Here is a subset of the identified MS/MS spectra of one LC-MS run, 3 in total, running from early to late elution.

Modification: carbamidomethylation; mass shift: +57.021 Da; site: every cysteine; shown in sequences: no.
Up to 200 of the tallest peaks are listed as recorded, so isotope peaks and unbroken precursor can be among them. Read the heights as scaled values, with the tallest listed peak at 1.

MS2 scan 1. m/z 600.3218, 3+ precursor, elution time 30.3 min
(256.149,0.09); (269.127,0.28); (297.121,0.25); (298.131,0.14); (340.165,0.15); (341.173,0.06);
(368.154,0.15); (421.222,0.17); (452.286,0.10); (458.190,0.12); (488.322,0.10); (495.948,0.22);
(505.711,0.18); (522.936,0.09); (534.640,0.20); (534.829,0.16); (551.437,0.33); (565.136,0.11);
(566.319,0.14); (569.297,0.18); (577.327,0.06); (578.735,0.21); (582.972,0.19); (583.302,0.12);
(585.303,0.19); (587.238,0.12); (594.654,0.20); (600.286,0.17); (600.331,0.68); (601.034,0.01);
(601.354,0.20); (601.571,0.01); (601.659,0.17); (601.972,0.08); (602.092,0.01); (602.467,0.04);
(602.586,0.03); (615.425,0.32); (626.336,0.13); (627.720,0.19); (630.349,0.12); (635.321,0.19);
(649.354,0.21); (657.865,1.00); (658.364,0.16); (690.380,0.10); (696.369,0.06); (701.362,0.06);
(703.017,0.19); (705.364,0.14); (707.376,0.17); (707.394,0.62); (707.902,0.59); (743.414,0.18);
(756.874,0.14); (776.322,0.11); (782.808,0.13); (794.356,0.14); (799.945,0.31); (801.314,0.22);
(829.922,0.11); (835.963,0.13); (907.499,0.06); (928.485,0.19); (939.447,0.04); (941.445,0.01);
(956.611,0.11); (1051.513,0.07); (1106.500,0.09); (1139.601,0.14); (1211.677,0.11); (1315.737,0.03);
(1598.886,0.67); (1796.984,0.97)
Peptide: EAGGAVNDEEVIKVIQK
Reliability: 0.90
Intensity explained: 35%; Bonds covered: 5 of 16; Neutral mass: 1797.944 Da
Ion assignments:
- y5, 615.425
- y8, 956.611
- y11++, 657.865
- y12++, 707.394
- y15, 1598.886
- y15++, 799.945
- y9-NH3++, 534.829
- y11-NH3++, 649.354
- b4-H2O, 297.121
- b5-H2O, 368.154
- parent-NH3+++, 594.654
- internal VNDE, 458.190
- y11++ iso1, 658.364
- y12++ iso1, 707.902

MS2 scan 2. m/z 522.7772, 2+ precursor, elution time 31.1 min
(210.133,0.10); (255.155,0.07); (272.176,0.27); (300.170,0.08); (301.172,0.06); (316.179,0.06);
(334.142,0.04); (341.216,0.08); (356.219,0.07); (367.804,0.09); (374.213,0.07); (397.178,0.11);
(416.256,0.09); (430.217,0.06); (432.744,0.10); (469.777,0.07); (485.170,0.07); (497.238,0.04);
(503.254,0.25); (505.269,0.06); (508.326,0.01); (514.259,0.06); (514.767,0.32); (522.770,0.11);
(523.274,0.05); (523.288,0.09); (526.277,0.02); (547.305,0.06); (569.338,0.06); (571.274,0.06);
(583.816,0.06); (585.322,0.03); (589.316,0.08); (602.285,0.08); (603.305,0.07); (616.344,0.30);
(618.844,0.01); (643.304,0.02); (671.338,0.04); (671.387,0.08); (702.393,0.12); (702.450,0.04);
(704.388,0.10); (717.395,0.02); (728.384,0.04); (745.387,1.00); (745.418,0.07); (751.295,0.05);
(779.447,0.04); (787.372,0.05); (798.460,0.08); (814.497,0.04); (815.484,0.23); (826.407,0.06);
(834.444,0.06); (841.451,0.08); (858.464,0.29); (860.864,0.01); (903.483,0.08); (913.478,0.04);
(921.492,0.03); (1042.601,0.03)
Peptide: WLELEQAR
Reliability: 0.99
Intensity explained: 40%; Bonds covered: 5 of 7; Neutral mass: 1043.540 Da
Ion assignments:
- y3, 374.213
- y4, 503.254
- y5, 616.344
- y6, 745.387
- y7, 858.464
- b2, 300.170
- b5, 671.338
- a2, 272.176
- parent-NH3++, 514.259
- internal LEL, 356.219

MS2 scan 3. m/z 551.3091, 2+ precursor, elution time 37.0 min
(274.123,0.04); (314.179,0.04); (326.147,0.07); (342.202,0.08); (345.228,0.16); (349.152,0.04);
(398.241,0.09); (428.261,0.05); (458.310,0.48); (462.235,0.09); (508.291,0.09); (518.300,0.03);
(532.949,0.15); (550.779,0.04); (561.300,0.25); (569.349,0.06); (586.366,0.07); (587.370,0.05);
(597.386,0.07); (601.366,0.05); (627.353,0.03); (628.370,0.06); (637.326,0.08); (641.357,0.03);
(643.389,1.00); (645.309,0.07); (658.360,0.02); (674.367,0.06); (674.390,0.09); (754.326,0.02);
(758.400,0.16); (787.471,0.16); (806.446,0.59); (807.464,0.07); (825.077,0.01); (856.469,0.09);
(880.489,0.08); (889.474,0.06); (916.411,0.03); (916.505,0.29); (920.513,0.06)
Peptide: (pyro)-QALYGQLVAR
Reliability: 0.99
Intensity explained: 54%; Bonds covered: 6 of 9; Neutral mass: 1100.604 Da
Ion assignments:
- y3, 345.228
- y4, 458.310
- y5, 586.366
- y6, 643.389
- y7, 806.446
- b8, 856.469
- y5-NH3, 569.349
- internal YGQ, 349.152
- internal GQLV, 398.241
- internal LYGQ, 462.235
- y5 iso1, 587.370

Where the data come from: Organism: Chlamydomonas reinhardtii. Experimental condition: material: purified mitochondria; extract: immunoprecipitation eluate. Enzyme used for proteolysis: trypsin. Data acquired on Q Exactive.